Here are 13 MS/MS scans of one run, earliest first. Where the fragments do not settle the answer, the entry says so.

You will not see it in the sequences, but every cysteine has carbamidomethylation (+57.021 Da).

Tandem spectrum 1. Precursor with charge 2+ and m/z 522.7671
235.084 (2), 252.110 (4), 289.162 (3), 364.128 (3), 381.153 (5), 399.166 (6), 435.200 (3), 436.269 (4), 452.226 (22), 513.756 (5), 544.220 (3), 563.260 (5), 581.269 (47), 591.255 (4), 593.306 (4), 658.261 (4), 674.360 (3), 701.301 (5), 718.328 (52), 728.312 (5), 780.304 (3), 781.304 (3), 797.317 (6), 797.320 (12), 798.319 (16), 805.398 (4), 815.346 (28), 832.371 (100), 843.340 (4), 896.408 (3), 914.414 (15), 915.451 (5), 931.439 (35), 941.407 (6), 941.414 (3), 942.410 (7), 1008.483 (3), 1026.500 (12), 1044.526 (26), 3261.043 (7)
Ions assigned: 289.16 y2 +NR | 452.23 y3 +Y | 581.27 y4 +E | 718.33 y5 +H | 832.37 y6 +N | 931.44 y7 +V | 593.31 b5 | 435.20 y3-17 | 563.26 y4-18 | 701.30 y5-17 | 815.35 y6-17 | 914.41 y7-17 | 513.76 precursor-18^2 | 1044.53 precursor | 252.11 internal NH | 381.15 internal NHE | 544.22 internal NHEY
First choice: IVNHEYNR (very strong)
Modified residues: none
Precursor error: +4.6 ppm
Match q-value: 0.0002
Measured neutral mass: 1043.520 Da

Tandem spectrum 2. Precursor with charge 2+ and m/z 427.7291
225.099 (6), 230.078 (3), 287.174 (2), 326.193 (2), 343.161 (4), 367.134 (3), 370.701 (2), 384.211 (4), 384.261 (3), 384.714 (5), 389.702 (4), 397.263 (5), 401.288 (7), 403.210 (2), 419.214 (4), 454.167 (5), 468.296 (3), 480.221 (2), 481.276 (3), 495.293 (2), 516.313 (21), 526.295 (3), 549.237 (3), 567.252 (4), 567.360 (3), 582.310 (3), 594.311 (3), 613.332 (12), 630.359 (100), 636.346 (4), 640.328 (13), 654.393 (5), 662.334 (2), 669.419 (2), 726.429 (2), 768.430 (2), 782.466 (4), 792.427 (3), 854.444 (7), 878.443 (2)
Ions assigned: 401.29 y3 +LLR | 516.31 y4 +D | 630.36 y5 +N | 225.10 b2 +HS | 454.17 b4 +ND | 567.25 b5 +L | 384.26 y3-17 | 613.33 y5-17 | 549.24 b5-18 | 662.33 b6-18 | 419.21 precursor-17^2 | 854.44 precursor | 230.08 internal ND | 343.16 internal NDL
First choice: HSNDLLR (moderate) / SHNDLLR (very weak)
Measured neutral mass: 853.444 Da

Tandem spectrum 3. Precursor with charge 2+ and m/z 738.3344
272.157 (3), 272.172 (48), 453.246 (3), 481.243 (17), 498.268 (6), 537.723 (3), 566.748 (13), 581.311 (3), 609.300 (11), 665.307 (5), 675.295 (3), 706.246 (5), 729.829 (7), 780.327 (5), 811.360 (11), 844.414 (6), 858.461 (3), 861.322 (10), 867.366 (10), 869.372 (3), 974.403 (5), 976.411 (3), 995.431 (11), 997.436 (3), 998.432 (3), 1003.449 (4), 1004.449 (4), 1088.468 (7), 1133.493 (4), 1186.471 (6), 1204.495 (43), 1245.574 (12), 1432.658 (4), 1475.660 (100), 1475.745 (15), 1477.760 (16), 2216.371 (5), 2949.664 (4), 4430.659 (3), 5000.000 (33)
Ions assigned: 272.17 y2 +PR | 665.31 y5 +MFD | 780.33 y6 +D | 867.37 y7 +S | 995.43 y8 +Q | 566.75 y9^2 +H | 1245.57 y10 +L | 481.24 b4 | 609.30 b5 +Q | 811.36 b7 +SD | 1204.50 b10 +MFD | 1186.47 b10-18 | 453.25 a4 | 729.83 precursor-17^2 | 1475.66 precursor
First choice: TELHQSDMFDPR (very strong)
Modified residues: none
Precursor error: +2.1 ppm
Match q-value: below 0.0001
Measured neutral mass: 1474.654 Da

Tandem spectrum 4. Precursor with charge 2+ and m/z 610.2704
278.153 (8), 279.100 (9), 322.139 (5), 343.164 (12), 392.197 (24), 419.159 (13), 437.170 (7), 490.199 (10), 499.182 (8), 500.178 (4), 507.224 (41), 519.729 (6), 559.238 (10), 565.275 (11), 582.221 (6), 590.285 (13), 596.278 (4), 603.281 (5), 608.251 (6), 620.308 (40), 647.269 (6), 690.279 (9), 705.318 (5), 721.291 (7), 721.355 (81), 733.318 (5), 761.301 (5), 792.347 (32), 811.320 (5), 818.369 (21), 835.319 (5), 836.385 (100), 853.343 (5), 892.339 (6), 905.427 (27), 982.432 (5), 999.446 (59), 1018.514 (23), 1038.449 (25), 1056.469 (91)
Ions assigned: 278.15 y2 +MK | 392.20 y3 +N | 507.22 y4 +D | 620.31 y5 +L | 721.36 y6 +T | 836.39 y7 +D | 999.45 y8 +Y | 1056.47 y9 +G | 499.18 b4 | 490.20 y4-17 | 603.28 y5-17 | 818.37 y7-18 | 1038.45 y9-18 | 519.73 y9-18^2 | 582.22 b5-18 | 279.10 internal YD | 343.16 internal LDN | 437.17 internal GYDT
First choice: YGYDTLDNMK (very strong)
Modified residues: none
Precursor error: +2.9 ppm
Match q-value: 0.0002
Measured neutral mass: 1218.526 Da
Looks chimeric with: AQILSDMHFR [z=2] - 590.29 y4 | 705.32 y5 | 792.35 y6 | 905.43 y7 | 1018.51 y8

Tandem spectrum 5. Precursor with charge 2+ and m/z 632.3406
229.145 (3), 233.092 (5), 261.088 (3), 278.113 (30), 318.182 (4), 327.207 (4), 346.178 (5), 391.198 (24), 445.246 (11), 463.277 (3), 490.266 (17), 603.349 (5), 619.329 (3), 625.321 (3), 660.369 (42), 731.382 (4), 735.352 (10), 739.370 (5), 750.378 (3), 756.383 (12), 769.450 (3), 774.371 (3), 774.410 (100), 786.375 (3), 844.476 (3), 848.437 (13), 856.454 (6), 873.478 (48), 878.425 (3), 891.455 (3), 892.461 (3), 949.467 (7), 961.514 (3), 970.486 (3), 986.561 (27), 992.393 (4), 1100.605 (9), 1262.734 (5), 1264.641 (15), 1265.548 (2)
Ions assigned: 603.35 y5 | 660.37 y6 +G | 986.56 y9 +LVN | 1100.61 y10 +N | 278.11 b2 +YN | 391.20 b3 +L | 490.27 b4 +V | 774.41 b7 +NGI | 873.48 b8 +V | 261.09 b2-17 | 856.45 b8-17
First choice: YNLVNGIVESR (very strong)
Modified residues: none
Precursor error: +3.8 ppm
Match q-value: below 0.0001
Measured neutral mass: 1262.667 Da

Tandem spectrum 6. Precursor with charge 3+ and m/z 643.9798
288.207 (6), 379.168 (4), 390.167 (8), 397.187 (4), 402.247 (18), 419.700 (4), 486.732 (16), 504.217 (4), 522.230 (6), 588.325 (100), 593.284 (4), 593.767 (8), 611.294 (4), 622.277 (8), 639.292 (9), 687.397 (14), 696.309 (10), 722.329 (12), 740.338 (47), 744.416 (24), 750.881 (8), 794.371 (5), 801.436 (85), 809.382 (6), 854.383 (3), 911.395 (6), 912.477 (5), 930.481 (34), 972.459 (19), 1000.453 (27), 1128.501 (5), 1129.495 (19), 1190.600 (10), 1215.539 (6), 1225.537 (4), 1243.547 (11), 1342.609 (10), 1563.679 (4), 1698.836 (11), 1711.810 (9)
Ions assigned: 288.21 y2 +IR | 402.25 y3 +N | 588.33 y4 +W | 687.40 y5 +V | 744.42 y6 +G | 801.44 y7 +G | 930.48 y8 +E | 1190.60 y10 +PY | 1711.81 y15 | 639.29 b6 | 740.34 b7 +T | 1000.45 b9 +PY | 1129.50 b10 +E | 593.77 b11^2 +G | 1243.55 b12 +G | 622.28 b12^2 | 1342.61 b13 +V | 912.48 y8-18 | 722.33 b7-18 | 1225.54 b12-18 | 611.29 a6 | 972.46 a9 | 1215.54 a12 | 390.17 internal PYE
First choice: FAGPHETPYEGGVWNIR (very strong)
Modified residues: none
Precursor error: +0.3 ppm
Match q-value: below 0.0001
Measured neutral mass: 1928.918 Da

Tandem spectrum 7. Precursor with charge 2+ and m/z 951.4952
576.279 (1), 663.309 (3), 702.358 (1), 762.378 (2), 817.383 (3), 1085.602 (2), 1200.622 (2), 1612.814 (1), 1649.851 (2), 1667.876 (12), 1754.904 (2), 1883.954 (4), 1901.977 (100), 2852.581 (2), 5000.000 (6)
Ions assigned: 576.28 y5 | 663.31 y6 +S | 762.38 y7 +V | 1085.60 y10 +PLI | 1200.62 y11 +D | 1667.88 y15 | 1754.90 y16 +S | 702.36 b6 | 817.38 b7 +D | 1649.85 y15-18 | 1901.98 precursor
First choice: FSPNQKDPLIVSAGWDK (strong)
Modified residues: none
Precursor error: +4.0 ppm
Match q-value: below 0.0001
Measured neutral mass: 1900.976 Da

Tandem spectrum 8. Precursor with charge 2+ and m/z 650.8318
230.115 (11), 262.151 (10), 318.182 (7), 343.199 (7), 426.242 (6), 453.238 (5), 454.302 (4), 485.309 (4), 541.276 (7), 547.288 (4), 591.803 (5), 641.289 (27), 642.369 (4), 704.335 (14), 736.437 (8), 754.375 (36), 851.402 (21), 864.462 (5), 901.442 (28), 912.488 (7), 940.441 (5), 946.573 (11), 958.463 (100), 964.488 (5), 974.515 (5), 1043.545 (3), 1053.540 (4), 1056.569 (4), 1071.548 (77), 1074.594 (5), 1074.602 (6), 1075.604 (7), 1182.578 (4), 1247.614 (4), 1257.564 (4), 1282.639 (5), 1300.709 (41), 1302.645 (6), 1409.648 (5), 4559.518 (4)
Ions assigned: 262.15 y2 +SR | 641.29 y5 +TYD | 754.38 y6 +I | 901.44 y7 +F | 958.46 y8 +G | 1071.55 y9 +I | 230.12 b2 +TQ | 343.20 b3 +I | 547.29 b5 +GF | 1053.54 y9-18 | 1182.58 y10-17 | 318.18 internal IGF
First choice: TQIGFITYDSR (very strong)
Modified residues: none
Precursor error: +2.4 ppm
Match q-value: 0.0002
Measured neutral mass: 1299.649 Da

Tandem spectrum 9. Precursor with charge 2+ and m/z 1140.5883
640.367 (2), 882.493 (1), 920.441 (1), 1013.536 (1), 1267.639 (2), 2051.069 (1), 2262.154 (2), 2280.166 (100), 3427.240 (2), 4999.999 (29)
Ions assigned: 1267.64 y11 | 2051.07 y18 | 640.37 b7 | 882.49 b9 +IE | 1013.54 b10 +M | 2280.17 precursor
First choice: TGAPTLVIEMPIH(ox)QSSAEVQR (very weak) / TGAPTLVIEM(ox)PIHQSSAEVQR (very weak) / TGAPTLVIEMP(ox)IHQSSAEVQR (very weak)
Measured neutral mass: 2279.162 Da

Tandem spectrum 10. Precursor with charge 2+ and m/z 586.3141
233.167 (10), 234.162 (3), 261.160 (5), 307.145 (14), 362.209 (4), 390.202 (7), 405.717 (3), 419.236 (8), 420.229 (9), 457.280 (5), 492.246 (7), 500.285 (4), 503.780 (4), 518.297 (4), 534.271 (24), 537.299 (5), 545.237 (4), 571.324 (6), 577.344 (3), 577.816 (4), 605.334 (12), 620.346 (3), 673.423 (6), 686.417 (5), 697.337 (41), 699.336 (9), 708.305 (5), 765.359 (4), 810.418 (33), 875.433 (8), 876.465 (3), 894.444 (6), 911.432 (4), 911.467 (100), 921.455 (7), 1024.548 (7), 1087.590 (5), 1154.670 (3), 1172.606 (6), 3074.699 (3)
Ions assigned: 307.15 y2 +CK | 420.23 y3 +L | 534.27 y4 +N | 697.34 y5 +Y | 810.42 y6 +L | 405.72 y6^2 | 911.47 y7 +T | 1024.55 y8 +I | 261.16 b2 +FI | 362.21 b3 +T | 894.44 y7-17 | 503.78 y8-18^2 | 457.28 b4-18 | 620.35 b5-18 | 233.17 a2 | 492.25 internal TLYN
First choice: FITLYNLCK (very strong)
Modified residues: only the fixed ones
Precursor error: +2.5 ppm
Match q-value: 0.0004
Measured neutral mass: 1170.614 Da

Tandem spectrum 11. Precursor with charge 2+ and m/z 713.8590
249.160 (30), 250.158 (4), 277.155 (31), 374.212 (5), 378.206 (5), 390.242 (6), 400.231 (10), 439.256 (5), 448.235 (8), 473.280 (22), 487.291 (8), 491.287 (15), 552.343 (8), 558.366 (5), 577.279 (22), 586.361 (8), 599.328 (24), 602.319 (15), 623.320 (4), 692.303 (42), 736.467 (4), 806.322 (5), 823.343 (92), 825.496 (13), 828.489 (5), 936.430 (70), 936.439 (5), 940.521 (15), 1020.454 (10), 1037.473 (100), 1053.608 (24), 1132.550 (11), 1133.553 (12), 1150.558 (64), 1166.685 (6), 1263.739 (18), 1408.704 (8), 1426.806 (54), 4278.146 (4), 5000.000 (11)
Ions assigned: 448.24 y3 +CLR | 577.28 y4 +E | 692.30 y5 +D | 823.34 y6 +M | 936.43 y7 +L | 1037.47 y8 +T | 1150.56 y9 +L | 277.16 b2 +YL | 390.24 b3 +L | 491.29 b4 +T | 806.32 y6-17 | 1020.45 y8-17 | 1132.55 y9-18 | 623.32 y10-18^2 | 473.28 b4-18 | 586.36 b5-18 | 249.16 a2 | 1133.55 y9-18+i
First choice: YLLTLMDECLR (very strong)
Modified residues: only the fixed ones
Precursor error: +2.7 ppm
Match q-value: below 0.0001
Measured neutral mass: 1425.703 Da

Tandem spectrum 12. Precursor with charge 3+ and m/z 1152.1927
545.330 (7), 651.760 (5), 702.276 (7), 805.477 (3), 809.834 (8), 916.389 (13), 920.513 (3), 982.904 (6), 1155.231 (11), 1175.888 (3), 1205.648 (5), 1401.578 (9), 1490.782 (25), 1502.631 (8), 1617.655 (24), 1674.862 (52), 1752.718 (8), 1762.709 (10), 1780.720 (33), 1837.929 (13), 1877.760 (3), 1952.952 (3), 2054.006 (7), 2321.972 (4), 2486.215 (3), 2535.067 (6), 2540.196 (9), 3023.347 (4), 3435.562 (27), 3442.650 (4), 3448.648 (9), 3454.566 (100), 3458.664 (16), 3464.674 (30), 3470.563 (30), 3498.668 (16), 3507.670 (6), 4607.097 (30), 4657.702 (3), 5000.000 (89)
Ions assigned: 545.33 y5 | 805.48 y7 +FI | 920.51 y8 +D | 1205.65 y11 +ADV | 1490.78 y14 +PST | 1674.86 y16 +PS | 1837.93 y17 +Y | 1952.95 y18 +D | 2054.01 y19 +T | 916.39 b9 | 651.76 b12^2 +PCE | 1401.58 b13 +V | 1502.63 b14 +T | 1617.66 b15 +D | 1780.72 b16 +Y | 1877.76 b17 +P | 982.90 b18^2 +S | 2535.07 b24 | 3023.35 b28 | 1762.71 b16-18 | 1752.72 a16 | 3454.57 precursor | 702.28 internal PCEVTD
First choice: HTMAGTTDTPCEVTDYPSPSTADVDFILGEVK (strong)
Modified residues: only the fixed ones
Precursor error: -0.9 ppm
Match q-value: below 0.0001
Measured neutral mass: 3453.556 Da

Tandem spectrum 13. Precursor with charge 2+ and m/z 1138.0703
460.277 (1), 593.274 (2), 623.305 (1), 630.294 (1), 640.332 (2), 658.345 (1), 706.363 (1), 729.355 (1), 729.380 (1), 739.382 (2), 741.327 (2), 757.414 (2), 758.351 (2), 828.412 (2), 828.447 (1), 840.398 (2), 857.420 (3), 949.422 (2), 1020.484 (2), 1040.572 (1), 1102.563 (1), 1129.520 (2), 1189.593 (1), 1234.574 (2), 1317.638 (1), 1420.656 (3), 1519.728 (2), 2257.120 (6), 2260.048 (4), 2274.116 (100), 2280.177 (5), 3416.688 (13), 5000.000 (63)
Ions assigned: 460.28 y4 | 1102.56 y10 | 1189.59 y11 +S | 1317.64 y12 +Q | 857.42 y8-17 | 623.31 b6-18 | 1129.52 precursor-17^2
First choice: (pyro)-QLESSIVAM(ox)QSDLDEAVAELK (weak)
Measured neutral mass: 2274.126 Da

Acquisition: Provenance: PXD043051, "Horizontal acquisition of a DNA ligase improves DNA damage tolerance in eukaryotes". The material is from Adineta vaga. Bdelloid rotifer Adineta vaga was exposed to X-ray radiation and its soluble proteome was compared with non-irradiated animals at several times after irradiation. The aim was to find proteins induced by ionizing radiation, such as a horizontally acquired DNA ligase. Recorded for this sample: material: whole animal soluble protein extract. Peptides were produced with trypsin as the protease. Data acquired on timsTOF Pro.